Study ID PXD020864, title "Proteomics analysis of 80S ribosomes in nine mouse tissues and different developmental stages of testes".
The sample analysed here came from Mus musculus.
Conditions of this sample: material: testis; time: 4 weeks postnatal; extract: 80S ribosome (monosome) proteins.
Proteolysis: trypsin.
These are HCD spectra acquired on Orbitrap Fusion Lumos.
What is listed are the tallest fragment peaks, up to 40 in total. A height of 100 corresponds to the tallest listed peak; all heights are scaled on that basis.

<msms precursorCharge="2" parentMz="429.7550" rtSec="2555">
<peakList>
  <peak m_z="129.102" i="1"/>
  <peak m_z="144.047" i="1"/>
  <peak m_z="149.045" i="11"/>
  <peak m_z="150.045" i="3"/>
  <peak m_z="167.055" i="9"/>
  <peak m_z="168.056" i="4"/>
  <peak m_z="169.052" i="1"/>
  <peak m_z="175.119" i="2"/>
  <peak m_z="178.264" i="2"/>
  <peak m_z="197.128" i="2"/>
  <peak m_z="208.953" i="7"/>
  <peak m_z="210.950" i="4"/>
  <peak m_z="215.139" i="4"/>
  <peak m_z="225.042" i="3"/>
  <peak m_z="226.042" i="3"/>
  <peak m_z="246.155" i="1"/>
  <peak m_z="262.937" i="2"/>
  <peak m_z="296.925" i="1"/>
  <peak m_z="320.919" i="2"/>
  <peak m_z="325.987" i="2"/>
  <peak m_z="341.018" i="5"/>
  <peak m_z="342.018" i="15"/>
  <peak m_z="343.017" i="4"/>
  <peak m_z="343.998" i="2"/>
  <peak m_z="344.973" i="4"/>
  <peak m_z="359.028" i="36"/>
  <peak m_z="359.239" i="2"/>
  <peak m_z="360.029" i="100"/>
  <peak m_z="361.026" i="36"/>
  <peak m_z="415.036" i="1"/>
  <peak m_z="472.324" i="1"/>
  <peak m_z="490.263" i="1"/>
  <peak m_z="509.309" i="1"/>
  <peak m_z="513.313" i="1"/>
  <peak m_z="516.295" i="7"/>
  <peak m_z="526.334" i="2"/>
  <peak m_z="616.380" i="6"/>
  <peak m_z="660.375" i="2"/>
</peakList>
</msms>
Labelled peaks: y1+ +R at 175.119, y2+ +A at 246.155, y3+ +L at 359.239, y4+ +L at 472.324, y6+ +GS at 616.380, a2+ at 215.139
Ranking:
#1 EIGSLLAR (0.90)
Modified residues: none; Calculated monoisotopic mass: 857.4971 Da; Precursor mass error: -1.9 ppm; Intensity explained: 5%; Bond coverage: 5 of 7; Protein: WD repeat-containing protein 35 (Wdr35, Q8BND3); Protein positions: 912-919; Taxon: Mus musculus